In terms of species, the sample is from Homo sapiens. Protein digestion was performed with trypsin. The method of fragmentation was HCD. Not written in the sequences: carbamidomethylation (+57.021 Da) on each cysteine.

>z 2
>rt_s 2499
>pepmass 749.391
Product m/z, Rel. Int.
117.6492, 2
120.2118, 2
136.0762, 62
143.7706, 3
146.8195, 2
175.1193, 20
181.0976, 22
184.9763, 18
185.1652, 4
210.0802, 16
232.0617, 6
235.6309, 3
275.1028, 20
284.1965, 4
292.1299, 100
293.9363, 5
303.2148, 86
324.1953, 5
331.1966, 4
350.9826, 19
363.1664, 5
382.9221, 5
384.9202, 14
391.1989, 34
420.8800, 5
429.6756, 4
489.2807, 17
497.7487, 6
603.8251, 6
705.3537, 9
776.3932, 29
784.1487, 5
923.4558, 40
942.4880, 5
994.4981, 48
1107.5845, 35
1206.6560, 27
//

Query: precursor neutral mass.
Take the m/z, subtract 1.00728, multiply what remains by 2, and you get 1496.767 Da.

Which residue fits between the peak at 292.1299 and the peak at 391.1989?
A difference of 99.0690 is observed; it matches valine (V), residue mass 99.0684.

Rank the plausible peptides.
YQVLAFATDADKR
Match confidence: 99%

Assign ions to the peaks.
b2 (292.1299) | y2 (303.2148) | imm. Y (136.0762) | y9 (994.4981) | y8 (923.4558) | y10 (1107.5845) | b3 (391.1989) | y7 (776.3932) | y11 (1206.6560) | b2-NH3 (275.1028) | y1 (175.1193) | y4 (489.2807) | y6 (705.3537) | y11++ (603.8251) | y9++ (497.7487) | internal VLA (284.1965)

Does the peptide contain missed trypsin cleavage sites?
1 found, after K12.

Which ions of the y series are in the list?
y1, y2, y4, y6, y7, y8, y9, y10 and y11.

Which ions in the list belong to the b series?
b2 and b3.

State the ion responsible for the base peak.
The identity of the m/z 292.1299 peak is b2: the first 2 residues (YQ), charge 1+.